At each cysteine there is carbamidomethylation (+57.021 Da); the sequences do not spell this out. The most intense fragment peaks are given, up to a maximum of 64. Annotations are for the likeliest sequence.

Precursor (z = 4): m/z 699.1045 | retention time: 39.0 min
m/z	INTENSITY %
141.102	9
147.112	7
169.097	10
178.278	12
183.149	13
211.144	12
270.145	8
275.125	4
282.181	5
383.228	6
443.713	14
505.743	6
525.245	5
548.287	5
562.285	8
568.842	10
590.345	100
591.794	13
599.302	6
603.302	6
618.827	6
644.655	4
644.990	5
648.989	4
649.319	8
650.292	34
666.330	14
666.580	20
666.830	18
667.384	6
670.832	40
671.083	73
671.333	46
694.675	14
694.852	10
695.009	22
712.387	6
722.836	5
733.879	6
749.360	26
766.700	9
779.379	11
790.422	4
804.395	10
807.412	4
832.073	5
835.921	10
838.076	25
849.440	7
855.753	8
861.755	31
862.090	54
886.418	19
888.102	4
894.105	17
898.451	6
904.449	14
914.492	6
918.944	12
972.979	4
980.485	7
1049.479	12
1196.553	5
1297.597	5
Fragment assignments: 147.112 y1, 650.292 y5, 749.360 y6, 886.418 y7, 443.713 y7^2, 1049.479 y8, 525.245 y8^2, 1196.553 y9, 1297.597 y10, 722.836 y11^2, 779.379 y12^2, 835.921 y13^2, 904.449 y14^2, 603.302 y14^3, 972.979 y15^2, 648.989 y15^3, 694.675 y16^3, 766.700 y18^3, 804.395 y19^3, 838.076 y20^3, 861.755 y21^3, 894.105 y22^3, 670.832 y22^4, 211.144 b2, 282.181 b3, 383.228 b4, 712.387 b7, 849.440 b8, 562.285 b10^2, 618.827 b11^2, 790.422 b14-H2O^2, 183.149 a2, 694.852 p-NH3^4, 270.145 int(PAT), 599.302 int(PATLTD), 649.319 y15^3 M+1, 671.083 y22^4 M+1, 671.333 y22^4 M+2, 695.009 y16^3 M+1, 862.090 y21^3 M+1
Proposed peptide: LPATLTDHHHLLFTFYHVSCQQK, almost certain
Modified residues: only the fixed ones
Calculated monoisotopic mass: 2792.3857 Da
Bond coverage: 18 of 22
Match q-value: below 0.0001
Observed mass: 2792.389 Da
Order not shown by the fragments: T6-D7, S19-Q22

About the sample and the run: Species listed for the study: Homo sapiens and Mus musculus. The sample: genotype: JMJD5 catalytically dead mutant. Peptides were produced with trypsin as the protease. Which instrument and fragmentation? Orbitrap Fusion Lumos and HCD.